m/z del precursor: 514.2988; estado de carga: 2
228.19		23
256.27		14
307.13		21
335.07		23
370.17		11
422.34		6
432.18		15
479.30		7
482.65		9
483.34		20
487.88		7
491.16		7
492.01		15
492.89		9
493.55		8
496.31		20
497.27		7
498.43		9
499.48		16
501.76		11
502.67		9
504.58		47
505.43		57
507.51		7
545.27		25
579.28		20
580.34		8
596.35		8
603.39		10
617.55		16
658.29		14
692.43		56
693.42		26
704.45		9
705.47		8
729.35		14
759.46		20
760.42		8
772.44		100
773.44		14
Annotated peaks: 432.18 -> y3+ | 545.27 -> y4+ | 658.29 -> y5+ | 772.44 -> y6+ | 256.27 -> b2+ | 370.17 -> b3+ | 483.34 -> b4+ | 596.35 -> b5+ | 579.28 -> b5-NH3+ | 228.19 -> a2+ | 505.43 -> precursor-H2O++ | 580.34 -> b5-NH3+ 13C | 773.44 -> y6+ 13C
First choice: (+57.02)-VVNLLQER
Estimated confidence: uncertain, 60%
Close rivals: other (uncertain, 40%)

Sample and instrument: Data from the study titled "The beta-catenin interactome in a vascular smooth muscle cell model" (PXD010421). This one is from Rattus norvegicus. Peptides were generated by digestion with trypsin. The fragmentation method was CID, and the measurements were made on LTQ Orbitrap Elite. Low-resolution MS/MS; allow 0.5 m/z on fragment masses.